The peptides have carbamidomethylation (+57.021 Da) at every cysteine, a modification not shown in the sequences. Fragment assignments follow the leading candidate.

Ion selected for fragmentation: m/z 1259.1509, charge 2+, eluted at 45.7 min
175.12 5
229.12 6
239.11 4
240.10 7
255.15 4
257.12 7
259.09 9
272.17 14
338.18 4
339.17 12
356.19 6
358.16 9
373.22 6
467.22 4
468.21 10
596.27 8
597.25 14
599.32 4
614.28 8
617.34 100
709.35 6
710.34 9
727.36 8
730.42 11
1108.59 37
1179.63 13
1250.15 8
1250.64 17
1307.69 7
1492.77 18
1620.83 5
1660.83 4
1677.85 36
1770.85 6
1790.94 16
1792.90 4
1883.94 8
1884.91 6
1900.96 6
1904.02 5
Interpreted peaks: 175.12 = y1+ | 272.17 = y2+ | 373.22 = y3+ | 617.34 = y5+ | 730.42 = y6+ | 1108.59 = y10+ | 1179.63 = y11+ | 1307.69 = y12+ | 1492.77 = y14+ | 1620.83 = y15+ | 1677.85 = y16+ | 1790.94 = y17+ | 1904.02 = y18+ | 257.12 = b2+ | 356.19 = b3+ | 614.28 = b5+ | 727.36 = b6+ | 1900.96 = b18+ | 255.15 = y2-NH3+ | 1660.83 = y16-NH3+ | 239.11 = b2-H2O+ | 240.10 = b2-NH3+ | 338.18 = b3-H2O+ | 339.17 = b3-NH3+ | 467.22 = b4-H2O+ | 468.21 = b4-NH3+ | 596.27 = b5-H2O+ | 597.25 = b5-NH3+ | 709.35 = b6-H2O+ | 710.34 = b6-NH3+ | 1770.85 = b17-NH3+ | 1883.94 = b18-NH3+ | 1250.15 = prec-H2O++ | 1250.64 = prec-NH3++ | 229.12 = int. VE | 259.09 = int. EE | 358.16 = int. VEE
Putative IDs:
- QQVEEIIGQGQQAPSGHIPFTPR [secure]
Modifications: none
Intensity explained: 97%
Cleavages seen: 15 of 22
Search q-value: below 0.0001
Protein match: ATP-dependent Clp protease ATP-binding subunit (OGH68_20580, A0ABY6ICN5)

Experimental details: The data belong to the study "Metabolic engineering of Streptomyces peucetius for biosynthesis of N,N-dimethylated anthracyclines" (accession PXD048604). The analysed material came from Streptomyces peucetius subsp. caesius. Protease: trypsin. The measurements used Q Exactive HF as the mass spectrometer and HCD for fragmentation.